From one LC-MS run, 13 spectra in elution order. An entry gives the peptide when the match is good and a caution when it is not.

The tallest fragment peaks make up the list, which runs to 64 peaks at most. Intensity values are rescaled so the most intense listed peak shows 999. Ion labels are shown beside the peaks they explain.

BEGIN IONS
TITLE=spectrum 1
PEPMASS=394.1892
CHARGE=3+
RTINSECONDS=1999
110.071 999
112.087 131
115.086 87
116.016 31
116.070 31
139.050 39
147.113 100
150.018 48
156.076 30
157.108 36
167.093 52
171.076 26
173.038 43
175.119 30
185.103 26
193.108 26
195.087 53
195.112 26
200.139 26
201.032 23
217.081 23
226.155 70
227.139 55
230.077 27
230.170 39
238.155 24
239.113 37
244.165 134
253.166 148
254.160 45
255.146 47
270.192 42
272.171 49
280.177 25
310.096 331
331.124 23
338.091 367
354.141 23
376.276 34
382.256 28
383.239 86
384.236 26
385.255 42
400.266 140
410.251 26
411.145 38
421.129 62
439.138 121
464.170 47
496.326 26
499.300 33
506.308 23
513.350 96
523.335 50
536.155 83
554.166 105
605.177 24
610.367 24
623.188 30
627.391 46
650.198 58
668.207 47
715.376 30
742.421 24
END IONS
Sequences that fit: unidentified
Neutral mass: 1179.546 Da

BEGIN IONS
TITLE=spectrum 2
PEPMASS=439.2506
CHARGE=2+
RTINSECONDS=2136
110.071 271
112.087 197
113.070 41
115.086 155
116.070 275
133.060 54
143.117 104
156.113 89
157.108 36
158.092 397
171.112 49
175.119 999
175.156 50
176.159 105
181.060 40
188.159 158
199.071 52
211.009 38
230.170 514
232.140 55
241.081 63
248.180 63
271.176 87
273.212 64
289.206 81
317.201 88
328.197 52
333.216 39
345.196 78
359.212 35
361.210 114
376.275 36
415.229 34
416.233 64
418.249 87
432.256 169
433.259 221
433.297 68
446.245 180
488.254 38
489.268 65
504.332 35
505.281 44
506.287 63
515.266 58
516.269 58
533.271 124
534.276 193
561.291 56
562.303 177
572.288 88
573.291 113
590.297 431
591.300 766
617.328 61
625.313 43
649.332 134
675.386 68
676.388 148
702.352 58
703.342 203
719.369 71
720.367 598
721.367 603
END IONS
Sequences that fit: unassigned
Neutral mass: 876.487 Da

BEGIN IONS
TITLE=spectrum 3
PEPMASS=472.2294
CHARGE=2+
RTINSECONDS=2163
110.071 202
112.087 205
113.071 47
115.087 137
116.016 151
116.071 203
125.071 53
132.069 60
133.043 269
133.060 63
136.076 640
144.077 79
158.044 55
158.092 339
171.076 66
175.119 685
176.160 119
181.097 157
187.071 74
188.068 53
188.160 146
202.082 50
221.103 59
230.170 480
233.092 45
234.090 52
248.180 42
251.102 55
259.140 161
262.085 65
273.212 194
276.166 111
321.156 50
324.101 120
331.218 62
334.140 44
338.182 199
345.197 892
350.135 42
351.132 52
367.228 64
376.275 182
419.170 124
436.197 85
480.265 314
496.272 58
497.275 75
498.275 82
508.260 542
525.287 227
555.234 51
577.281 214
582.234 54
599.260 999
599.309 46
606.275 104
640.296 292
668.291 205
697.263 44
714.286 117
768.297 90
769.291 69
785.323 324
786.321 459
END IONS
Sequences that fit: unknown
Neutral mass: 942.444 Da

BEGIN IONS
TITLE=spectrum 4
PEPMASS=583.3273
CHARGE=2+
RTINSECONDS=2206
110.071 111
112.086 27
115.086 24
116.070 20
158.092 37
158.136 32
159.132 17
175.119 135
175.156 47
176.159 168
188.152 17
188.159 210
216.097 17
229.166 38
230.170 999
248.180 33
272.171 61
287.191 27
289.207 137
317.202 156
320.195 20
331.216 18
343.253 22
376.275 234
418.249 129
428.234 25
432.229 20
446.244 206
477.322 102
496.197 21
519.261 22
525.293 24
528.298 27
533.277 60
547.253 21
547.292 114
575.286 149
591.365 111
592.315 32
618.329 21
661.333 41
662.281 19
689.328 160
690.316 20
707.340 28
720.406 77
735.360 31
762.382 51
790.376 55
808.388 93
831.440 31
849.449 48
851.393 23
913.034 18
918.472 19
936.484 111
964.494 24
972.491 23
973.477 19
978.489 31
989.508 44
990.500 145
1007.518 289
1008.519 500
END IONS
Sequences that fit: unassigned
Neutral mass: 1164.640 Da

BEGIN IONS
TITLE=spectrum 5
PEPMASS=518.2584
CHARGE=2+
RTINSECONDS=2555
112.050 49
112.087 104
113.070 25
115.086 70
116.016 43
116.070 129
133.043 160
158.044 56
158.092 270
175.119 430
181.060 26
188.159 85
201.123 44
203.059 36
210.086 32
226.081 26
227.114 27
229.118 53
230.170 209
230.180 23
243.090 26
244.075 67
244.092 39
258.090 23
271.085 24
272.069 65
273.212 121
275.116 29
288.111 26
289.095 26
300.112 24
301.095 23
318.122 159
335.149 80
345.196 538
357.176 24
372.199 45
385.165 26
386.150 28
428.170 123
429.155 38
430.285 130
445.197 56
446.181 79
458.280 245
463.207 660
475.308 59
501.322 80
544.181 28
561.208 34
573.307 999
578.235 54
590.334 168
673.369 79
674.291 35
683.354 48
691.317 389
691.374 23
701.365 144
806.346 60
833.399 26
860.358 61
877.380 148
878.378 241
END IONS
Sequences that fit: unknown
Neutral mass: 1034.502 Da

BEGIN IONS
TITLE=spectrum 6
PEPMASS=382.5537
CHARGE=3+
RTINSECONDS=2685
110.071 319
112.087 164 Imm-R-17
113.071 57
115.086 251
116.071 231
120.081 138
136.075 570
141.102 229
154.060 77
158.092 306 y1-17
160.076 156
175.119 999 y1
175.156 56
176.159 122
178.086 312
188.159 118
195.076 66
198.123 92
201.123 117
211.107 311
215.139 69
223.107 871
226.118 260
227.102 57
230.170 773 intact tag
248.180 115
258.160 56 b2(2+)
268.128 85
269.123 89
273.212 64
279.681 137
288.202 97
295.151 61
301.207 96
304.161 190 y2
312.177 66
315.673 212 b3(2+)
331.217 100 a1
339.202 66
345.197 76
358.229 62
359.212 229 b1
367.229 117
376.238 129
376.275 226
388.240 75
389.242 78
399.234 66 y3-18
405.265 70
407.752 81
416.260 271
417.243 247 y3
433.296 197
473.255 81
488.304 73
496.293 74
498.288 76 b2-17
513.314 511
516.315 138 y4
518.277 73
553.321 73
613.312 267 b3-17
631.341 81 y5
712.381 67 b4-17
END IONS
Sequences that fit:
1) (tmt)-ERDVLER (fairly high)
Monoisotopic mass: 1144.6403 Da
Backbone bonds with an ion: 6 of 6
Protein: AMP deaminase 2 (AMPD2, Q01433)
Neutral mass: 1144.639 Da

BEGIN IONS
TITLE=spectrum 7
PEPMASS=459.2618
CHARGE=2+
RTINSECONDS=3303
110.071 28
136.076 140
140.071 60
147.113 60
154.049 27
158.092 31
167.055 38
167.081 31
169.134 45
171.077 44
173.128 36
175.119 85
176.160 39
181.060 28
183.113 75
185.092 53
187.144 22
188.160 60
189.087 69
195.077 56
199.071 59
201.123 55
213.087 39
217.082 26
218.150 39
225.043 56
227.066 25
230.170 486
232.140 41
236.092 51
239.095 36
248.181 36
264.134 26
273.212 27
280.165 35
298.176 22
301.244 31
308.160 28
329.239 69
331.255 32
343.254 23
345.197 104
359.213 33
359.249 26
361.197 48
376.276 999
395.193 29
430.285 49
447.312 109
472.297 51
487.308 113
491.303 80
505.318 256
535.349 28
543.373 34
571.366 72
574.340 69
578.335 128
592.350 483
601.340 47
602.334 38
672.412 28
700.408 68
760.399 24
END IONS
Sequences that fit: unknown
Neutral mass: 916.509 Da

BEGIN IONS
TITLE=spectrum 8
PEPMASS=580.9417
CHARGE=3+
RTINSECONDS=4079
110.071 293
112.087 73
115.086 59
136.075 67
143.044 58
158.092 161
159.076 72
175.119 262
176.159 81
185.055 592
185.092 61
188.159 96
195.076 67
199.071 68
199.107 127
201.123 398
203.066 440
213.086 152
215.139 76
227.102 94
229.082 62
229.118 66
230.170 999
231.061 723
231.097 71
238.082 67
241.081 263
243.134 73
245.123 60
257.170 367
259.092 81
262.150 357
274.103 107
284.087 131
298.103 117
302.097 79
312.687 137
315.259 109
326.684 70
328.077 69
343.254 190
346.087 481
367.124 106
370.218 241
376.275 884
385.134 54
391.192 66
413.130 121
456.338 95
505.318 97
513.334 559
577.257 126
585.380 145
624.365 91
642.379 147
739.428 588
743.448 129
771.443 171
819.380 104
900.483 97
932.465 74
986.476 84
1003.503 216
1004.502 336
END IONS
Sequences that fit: unidentified
Neutral mass: 1739.803 Da
A peptide near this m/z would explain some peaks: (tmt)-LLEGEESR (2+, m/z 581.32): y1 175.12, y2 262.15, y3 391.19, b2 456.34, y5 577.26, b3 585.38, b5 771.44, y7 819.38, b6 900.48

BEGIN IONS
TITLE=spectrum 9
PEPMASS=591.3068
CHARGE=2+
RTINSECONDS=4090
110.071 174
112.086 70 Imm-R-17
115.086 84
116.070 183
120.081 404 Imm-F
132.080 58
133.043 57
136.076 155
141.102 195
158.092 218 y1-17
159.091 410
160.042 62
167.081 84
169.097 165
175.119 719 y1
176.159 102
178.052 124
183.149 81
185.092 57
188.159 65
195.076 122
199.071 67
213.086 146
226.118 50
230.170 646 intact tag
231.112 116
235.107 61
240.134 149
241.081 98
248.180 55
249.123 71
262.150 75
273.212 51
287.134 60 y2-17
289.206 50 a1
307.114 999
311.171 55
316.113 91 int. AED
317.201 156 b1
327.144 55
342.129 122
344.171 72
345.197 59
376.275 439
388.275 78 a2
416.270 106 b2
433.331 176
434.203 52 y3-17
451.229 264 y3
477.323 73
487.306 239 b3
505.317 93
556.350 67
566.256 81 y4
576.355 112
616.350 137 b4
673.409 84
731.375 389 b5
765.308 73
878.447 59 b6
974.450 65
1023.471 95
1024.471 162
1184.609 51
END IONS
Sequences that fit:
1) (tmt)-SVAEDFER (fairly high)
Monoisotopic mass: 1180.5927 Da
Backbone bonds with an ion: 7 of 7
Protein: UDP-GlcNAc:betaGal beta-1,3-N-acetylglucosaminyltransferase 9 (B3GNT9, Q6UX72)
Neutral mass: 1180.599 Da

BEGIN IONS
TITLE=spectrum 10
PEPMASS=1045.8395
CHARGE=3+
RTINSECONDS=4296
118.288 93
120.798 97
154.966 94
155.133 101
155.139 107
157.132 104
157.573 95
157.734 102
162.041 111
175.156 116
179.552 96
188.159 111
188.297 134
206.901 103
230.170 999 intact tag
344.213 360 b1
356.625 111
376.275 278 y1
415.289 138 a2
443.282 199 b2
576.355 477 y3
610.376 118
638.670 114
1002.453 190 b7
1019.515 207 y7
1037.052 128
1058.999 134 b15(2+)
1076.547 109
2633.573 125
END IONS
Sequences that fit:
1) (tmt)-NVGEEEDEEK(tmt)GPTEDAQEDAEK(tmt) (fairly high)
Monoisotopic mass: 3134.4984 Da
Backbone bonds with an ion: 6 of 21
Protein: Protein CLEC16A (CLEC16A, Q2KHT3)
Neutral mass: 3134.497 Da

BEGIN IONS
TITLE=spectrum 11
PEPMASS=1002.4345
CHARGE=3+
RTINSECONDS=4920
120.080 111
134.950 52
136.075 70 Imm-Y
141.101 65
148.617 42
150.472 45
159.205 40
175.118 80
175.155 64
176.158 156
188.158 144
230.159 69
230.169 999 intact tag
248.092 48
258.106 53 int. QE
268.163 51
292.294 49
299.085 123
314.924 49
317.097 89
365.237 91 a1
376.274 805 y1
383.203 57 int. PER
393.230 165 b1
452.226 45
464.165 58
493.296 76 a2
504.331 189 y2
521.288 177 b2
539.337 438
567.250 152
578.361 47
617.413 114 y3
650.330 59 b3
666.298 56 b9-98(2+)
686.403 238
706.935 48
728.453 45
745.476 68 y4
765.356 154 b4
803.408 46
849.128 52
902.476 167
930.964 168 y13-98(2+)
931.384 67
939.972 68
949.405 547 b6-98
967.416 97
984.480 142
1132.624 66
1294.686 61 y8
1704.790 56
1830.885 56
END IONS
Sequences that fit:
1) (tmt)-YQEDS(ph)DPERS(ph)DYEEQQLQK(tmt) (fairly high)
Monoisotopic mass: 3004.2782 Da
Backbone bonds with an ion: 9 of 18
Protein: RNA demethylase ALKBH5 (ALKBH5, Q6P6C2)
Neutral mass: 3004.282 Da

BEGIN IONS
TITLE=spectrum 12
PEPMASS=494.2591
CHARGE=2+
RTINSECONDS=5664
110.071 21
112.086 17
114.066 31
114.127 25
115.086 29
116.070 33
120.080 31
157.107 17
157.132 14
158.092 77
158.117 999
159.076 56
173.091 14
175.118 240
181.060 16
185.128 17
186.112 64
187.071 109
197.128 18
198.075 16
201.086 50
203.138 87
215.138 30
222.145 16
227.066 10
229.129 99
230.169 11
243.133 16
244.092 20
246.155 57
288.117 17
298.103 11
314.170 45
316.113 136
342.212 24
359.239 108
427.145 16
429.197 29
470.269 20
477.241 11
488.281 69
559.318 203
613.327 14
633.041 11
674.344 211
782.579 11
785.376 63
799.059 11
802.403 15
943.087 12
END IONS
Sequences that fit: unknown
Neutral mass: 986.504 Da

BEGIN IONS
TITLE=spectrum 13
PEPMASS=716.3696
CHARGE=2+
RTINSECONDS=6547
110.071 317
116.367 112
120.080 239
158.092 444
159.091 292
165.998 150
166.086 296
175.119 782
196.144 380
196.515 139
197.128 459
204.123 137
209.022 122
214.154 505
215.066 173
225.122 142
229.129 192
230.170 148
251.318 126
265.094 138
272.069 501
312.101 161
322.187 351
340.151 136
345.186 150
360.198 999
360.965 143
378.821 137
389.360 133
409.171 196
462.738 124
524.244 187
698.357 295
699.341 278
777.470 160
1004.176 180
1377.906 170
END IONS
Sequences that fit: no reliable match
Neutral mass: 1430.725 Da

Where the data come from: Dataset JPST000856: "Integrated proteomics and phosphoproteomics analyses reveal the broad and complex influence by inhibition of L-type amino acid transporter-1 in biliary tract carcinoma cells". The sample was prepared from Homo sapiens. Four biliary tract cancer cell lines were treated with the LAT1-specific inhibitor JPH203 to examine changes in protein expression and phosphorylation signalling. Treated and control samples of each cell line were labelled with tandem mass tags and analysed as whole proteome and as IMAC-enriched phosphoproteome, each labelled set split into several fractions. Sample details: strain: KKU-100; material: biliary tract cancer cells; extract: whole proteome. Enzyme used for proteolysis: trypsin. The mass spectrometer used for acquisition was Q Exactive.